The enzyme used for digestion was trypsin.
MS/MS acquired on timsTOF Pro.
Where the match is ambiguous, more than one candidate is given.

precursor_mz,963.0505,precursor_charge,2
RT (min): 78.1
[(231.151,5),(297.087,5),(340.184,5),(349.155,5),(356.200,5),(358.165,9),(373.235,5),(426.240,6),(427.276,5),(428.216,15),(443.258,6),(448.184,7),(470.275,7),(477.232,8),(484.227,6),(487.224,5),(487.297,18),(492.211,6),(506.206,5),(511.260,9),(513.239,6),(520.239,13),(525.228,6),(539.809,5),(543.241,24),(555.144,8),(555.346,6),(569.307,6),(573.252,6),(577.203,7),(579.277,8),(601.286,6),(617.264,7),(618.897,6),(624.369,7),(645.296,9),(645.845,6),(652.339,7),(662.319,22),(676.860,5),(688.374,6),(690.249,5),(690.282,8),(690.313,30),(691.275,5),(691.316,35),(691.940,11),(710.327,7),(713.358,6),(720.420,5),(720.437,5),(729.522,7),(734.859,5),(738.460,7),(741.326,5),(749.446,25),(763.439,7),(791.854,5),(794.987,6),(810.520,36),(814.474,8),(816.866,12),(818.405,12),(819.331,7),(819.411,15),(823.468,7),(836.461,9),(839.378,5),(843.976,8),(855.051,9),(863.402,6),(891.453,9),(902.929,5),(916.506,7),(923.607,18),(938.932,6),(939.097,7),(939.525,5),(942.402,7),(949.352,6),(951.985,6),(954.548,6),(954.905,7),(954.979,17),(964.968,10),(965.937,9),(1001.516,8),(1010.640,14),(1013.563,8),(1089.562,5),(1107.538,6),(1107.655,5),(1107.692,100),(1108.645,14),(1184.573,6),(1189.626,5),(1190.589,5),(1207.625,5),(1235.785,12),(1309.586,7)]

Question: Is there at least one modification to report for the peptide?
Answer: No, nothing to report.

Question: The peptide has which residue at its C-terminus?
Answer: Arginine, R.

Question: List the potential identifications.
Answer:
  GQIEDFKPSIPLIQALR, probability 0.99

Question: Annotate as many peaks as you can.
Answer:
358.165	internal IED
428.216	b(4)
470.275	y(4)-NH3
487.297	y(4)
520.239	internal EDFK
525.228	b(5)-H2O
543.241	b(5)
662.319	a(6)
690.313	b(6)
691.940	y(12)(2+)
749.446	y(13)(2+)
810.520	y(7)
818.405	b(7)
923.607	y(8)
954.548	precursor-NH3(2+)
1010.640	y(9)
1107.692	y(10)
1235.785	y(11)

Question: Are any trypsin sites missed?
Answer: None present.